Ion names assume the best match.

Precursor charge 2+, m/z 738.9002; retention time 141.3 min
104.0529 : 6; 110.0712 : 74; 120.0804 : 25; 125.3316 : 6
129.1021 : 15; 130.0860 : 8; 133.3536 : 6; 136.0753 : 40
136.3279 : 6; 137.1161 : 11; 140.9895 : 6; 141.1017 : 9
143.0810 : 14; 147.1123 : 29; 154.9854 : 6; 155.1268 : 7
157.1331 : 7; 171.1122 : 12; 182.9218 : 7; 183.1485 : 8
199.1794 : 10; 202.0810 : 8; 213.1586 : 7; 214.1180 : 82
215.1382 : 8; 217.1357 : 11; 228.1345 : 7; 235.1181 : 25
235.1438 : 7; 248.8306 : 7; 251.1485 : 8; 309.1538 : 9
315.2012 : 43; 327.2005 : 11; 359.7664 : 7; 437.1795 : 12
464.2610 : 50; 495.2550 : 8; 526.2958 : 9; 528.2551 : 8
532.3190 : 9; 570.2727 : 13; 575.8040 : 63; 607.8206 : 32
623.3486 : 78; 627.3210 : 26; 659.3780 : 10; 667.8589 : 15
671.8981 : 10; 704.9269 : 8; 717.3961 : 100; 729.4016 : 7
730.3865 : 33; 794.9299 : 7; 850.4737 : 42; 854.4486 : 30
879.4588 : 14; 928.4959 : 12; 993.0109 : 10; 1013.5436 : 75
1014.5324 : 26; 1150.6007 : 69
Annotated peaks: 147.1123 [y1], 315.2012 [y3], 526.2958 [y5], 623.3486 [y6], 850.4737 [y8], 1013.5436 [y9], 1150.6007 [y10], 575.8040 [y10^2], 667.8589 [y12^2], 143.0810 [b1], 214.1180 [b2], 327.2005 [b3], 464.2610 [b4], 627.3210 [b5], 854.4486 [b7], 129.1021 [y1-H2O], 130.0860 [y1-NH3], 730.3865 [parent-NH3^2], 228.1345 [int(IN)], 251.1485 [int(IH)], 309.1538 [int(NPP)], 528.2551 [int(HYIN)], 110.0712 [Imm-H], 136.0753 [Imm-Y]
Top candidate: [Carbamyl]-VAIHYINPPNPAK
Match confidence: almost certain
Elemental formula: C68H105N19O18
Matched intensity: 63%
Protein's organism: Homo sapiens
Order taken from the database: I6-N7, P9-N10, P11-A12

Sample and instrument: Sample from Homo sapiens. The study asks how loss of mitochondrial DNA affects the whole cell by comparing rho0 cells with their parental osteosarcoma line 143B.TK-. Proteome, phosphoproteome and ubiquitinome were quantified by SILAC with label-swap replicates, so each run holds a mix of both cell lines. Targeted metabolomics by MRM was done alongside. Conditions of this sample: material: cells; strain: 143B.TK- and its rho0 derivative (mixed); method: SILAC labelling, Q Exactive; silac mix: rho0 cells versus parental 143B.TK- cells; fraction: pH 11. The enzyme used for digestion was trypsin. The data were collected using HCD fragmentation.